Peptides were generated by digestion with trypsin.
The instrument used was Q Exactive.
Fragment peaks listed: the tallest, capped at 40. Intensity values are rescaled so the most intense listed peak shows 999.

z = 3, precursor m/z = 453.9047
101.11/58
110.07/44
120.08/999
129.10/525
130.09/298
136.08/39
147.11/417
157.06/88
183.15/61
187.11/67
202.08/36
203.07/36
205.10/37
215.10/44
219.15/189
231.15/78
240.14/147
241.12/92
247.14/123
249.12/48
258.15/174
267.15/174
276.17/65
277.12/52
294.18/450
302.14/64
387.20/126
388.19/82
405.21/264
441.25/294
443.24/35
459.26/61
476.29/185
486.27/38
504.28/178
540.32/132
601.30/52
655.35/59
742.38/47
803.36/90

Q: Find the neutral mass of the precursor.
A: 1358.692 Da. Working: subtract the proton mass 1.00728 from the m/z, then multiply by 3.

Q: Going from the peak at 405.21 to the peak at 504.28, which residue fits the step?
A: The observed gap, 99.07, agrees with the residue mass of valine (V), 99.07.

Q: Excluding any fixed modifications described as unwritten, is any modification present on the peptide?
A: The answer is no.

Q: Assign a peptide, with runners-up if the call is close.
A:
  KEFVNSDVFFK [secure]

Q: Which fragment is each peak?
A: 120.08 = imm(F), 129.10 = y(1)-H2O, 294.18 = y(2), 147.11 = y(1), 130.09 = y(1)-NH3, 441.25 = y(3), 405.21 = b(3), 219.15 = internal-FV-CO, 476.29 = a(4), 504.28 = b(4), 258.15 = b(2), 240.14 = b(2)-H2O, 540.32 = y(4), 387.20 = b(3)-H2O, 247.14 = internal-FV, 241.12 = b(2)-NH3, 803.36 = b(7)-NH3, 388.19 = b(3)-NH3, 187.11 = internal-DV-CO, 276.17 = y(2)-H2O, 302.14 = internal-SDV, 655.35 = y(5), 101.11 = a(1), 601.30 = b(5)-NH3, 277.12 = internal-EF, 249.12 = internal-EF-CO, 742.38 = y(6), 215.10 = internal-DV, 486.27 = b(4)-H2O, 203.07 = internal-SD, 202.08 = internal-NS

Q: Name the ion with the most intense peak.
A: m/z: 120.08 | Ion: imm(F) | Description: the immonium ion of phenylalanine